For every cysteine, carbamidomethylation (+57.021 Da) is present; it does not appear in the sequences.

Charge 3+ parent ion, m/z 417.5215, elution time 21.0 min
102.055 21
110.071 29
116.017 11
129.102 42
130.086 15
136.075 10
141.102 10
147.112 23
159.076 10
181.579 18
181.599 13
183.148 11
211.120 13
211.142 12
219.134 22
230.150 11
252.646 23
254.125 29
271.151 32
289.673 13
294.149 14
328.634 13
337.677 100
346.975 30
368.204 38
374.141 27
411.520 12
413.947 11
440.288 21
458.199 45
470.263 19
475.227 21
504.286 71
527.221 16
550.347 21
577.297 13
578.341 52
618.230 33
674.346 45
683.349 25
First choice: ARDDCEPLM[Oxidation]K
How sure: 99%
Modified residues: oxidation on M9 | Calculated mass: 1249.5431 Da | Precursor mass error: -0.3 ppm | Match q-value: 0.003 | Protein's organism: Homo sapiens | Order not shown by the fragments: A1-D4, P7-L8
Ions assigned: 147.112 y1 +K | 294.149 y2 +M[Oxidation] | 504.286 y4 +PL | 252.646 y4++ | 458.199 b4 | 618.230 b5 +C | 374.141 b6++ +E | 129.102 y1-H2O | 130.086 y1-NH3 | 230.150 y2-CH4SO | 440.288 y4-CH4SO | 211.120 b2-NH3 | 411.520 precursor-H2O+++ | 102.055 E immonium

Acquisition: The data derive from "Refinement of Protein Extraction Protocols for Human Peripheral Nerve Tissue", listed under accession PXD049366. Origin (species): Homo sapiens. Experimental condition: material: sural nerve tissue, fresh frozen; extract: RIPA buffer, Bullet Blender. enzyme=trypsin. Setup: Orbitrap Eclipse, HCD.